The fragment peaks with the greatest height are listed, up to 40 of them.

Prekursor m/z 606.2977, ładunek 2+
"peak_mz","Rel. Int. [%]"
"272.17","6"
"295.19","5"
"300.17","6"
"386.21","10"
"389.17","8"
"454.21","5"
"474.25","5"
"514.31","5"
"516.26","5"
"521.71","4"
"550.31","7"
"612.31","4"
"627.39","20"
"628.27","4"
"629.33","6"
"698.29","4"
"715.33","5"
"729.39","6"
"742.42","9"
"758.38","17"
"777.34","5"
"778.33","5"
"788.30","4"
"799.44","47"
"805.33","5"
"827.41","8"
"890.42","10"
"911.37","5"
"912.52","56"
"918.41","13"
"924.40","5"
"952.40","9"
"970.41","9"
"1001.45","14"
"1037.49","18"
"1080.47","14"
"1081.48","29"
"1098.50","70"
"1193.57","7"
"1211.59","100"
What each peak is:
454.21  y3
698.29  y5
1001.45  y7
1098.50  y8
514.31  b4
629.33  b5
758.38  b6
918.41  b7
1080.47  y8-H2O
1081.48  y8-NH3
612.31  b5-NH3
890.42  a7
1211.59  p
516.26  internal-PFRD
805.33  internal-PFRDEC(cam)
Interpretation: LPFRDEC(cam)FK [confident]
Modifications: carbamidomethylation on C7
Elemental formula: C55H82N14O15S
Calculated mass: 1210.5805 Da
Mass error: +0.3 ppm
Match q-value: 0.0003
From protein: trypsin (CFI, A0A673W3Y2)
Order not shown by the fragments: F3-R4, F8-K9
Probably co-isolated: IWIGDLKPNR [z=2] - b2 300.17, y3 386.21, y5 627.39, y6 742.42, y7 799.44, y8 912.52

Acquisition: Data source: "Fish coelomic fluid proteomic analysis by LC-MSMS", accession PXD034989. enzyme=trypsin. The data come from timsTOF Pro.